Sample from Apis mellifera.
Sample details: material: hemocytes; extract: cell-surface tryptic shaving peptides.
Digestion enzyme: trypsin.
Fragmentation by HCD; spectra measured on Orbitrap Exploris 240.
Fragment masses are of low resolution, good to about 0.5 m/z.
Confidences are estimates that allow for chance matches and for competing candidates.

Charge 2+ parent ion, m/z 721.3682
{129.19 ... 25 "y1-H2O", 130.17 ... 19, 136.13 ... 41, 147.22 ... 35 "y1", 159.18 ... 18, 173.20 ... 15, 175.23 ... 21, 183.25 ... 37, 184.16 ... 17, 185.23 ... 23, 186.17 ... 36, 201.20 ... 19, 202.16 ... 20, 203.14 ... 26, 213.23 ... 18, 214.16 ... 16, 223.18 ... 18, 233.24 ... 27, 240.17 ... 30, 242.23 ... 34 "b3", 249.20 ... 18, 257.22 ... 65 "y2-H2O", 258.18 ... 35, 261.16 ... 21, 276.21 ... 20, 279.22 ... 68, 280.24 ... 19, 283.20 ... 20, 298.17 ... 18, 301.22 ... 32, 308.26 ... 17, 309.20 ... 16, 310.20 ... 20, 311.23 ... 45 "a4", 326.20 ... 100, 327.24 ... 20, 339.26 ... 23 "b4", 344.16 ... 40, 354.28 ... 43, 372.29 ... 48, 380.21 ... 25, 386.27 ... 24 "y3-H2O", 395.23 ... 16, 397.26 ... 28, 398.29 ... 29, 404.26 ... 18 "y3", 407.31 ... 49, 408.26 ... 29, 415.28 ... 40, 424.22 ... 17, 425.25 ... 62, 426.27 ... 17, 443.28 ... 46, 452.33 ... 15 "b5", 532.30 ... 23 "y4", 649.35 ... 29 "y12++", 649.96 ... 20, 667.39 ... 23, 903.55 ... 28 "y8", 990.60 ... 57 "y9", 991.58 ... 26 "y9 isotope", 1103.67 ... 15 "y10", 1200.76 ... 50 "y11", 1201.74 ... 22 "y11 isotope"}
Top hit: SGPPISGTNVQEQK
Est. probability: 0.99
PTMs: none
Molecular formula: C60H100N18O23
Monoisotopic mass: 1440.7209 Da
Error: +0.7 ppm
Matched intensity: 28%
Bonds covered: 8 of 13
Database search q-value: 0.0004
Residues whose order the peaks leave open: S1-G2, G7-V10, E12-Q13